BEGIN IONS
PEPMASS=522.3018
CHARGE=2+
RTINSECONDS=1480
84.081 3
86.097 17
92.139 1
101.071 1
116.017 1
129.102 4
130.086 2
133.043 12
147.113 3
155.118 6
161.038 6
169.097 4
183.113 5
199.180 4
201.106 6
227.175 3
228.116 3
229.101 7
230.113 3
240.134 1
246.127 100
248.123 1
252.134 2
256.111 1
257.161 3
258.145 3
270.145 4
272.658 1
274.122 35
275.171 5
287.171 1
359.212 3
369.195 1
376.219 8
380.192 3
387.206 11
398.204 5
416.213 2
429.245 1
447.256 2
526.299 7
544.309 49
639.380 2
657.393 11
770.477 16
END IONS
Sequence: C[+57.0215]IIIPATQK
Probability correct: 0.99
Mods: carbamidomethylation on C1 | Theoretical neutral mass: 1042.5845 Da | Taxon: Acetivibrio thermocellus | Neutral mass: 1042.589 Da | Order not fixed by the main ion series: C1-I2
Fragment annotation:
  84.08 imm. K-NH3
  86.10 imm. L/I
  101.07 imm. Q
  129.10 y1-H2O
  130.09 y1-NH3
  133.04 a1
  147.11 y1
  169.10 int(PA)
  199.18 int(II-CO)
  227.18 int(II)
  230.11 int(TQ)
  246.13 a2
  252.13 int(PAT-H2O)
  256.11 b2-H2O
  257.16 y2-H2O
  258.15 y2-NH3
  270.15 int(PAT)
  272.66 y5^2
  274.12 b2
  275.17 y2
  359.21 a3
  369.20 b3-H2O
  376.22 y3
  387.21 b3
  398.20 int(PATQ)
  429.25 y4-H2O
  447.26 y4
  526.30 y5-H2O
  544.31 y5
  639.38 y6-H2O
  657.39 y6
  770.48 y7

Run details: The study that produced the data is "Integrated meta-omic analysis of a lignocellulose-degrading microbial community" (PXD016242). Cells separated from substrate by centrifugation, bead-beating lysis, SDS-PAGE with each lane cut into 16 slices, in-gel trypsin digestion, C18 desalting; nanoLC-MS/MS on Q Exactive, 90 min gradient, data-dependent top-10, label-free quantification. Sample details: organism: SEM1b microbial consortium (Ruminiclostridium thermocellum, Coprothermobacter proteolyticus, Methanothermobacter thermautotrophicus and others); material: cells from culture; medium: spruce cellulose medium; time: 23 h. The proteins were cleaved with trypsin. Recorded with HCD fragmentation (instrument: Q Exactive).